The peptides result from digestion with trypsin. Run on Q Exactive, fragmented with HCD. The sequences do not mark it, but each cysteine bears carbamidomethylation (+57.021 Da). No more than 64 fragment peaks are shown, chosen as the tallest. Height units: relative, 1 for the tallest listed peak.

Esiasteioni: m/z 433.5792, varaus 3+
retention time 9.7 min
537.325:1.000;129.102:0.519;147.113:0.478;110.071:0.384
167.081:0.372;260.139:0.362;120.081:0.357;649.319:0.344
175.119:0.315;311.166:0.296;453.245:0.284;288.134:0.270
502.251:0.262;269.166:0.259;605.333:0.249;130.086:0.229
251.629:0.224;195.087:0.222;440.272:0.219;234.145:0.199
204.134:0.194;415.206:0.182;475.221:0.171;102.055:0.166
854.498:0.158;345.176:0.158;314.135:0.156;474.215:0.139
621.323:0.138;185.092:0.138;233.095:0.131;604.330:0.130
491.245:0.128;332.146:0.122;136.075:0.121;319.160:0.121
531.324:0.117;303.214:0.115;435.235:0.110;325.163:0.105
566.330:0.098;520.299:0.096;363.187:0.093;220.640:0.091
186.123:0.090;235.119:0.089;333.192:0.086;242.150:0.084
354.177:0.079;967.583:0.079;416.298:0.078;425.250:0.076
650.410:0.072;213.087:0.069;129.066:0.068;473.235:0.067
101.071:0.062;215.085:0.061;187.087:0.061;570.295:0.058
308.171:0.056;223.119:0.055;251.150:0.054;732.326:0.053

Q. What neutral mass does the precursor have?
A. 1297.716 Da, the result of (m/z minus 1.00728) times 3.

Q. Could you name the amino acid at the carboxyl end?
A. R (arginine).

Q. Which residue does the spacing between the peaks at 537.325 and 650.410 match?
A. Measured gap 113.085 versus residue mass 113.084: a match to leucine or isoleucine (L/I).

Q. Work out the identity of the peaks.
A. 110.071 [imm(H)], 120.081 [imm(F)], 175.119 [y1], 195.087 [b2], 220.640 [y3++], 223.119 [b4++], 235.119 [int PH], 251.150 [int HL], 251.629 [b5++], 269.166 [y4++], 303.214 [y2], 308.171 [int GHL], 314.135 [b3-H2O], 325.163 [b6++], 332.146 [b3], 440.272 [y3], 502.251 [b5], 520.299 [y4-NH3], 537.325 [y4], 621.323 [a6], 649.319 [b6], 650.410 [y5], 854.498 [y7], 967.583 [y8]

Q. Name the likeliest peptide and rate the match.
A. HGHLGFLPHKR
Est. probability: 99%

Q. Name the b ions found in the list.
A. b2, b3, b4, b5 and b6.

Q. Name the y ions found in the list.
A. y1, y2, y3, y4, y5, y7 and y8.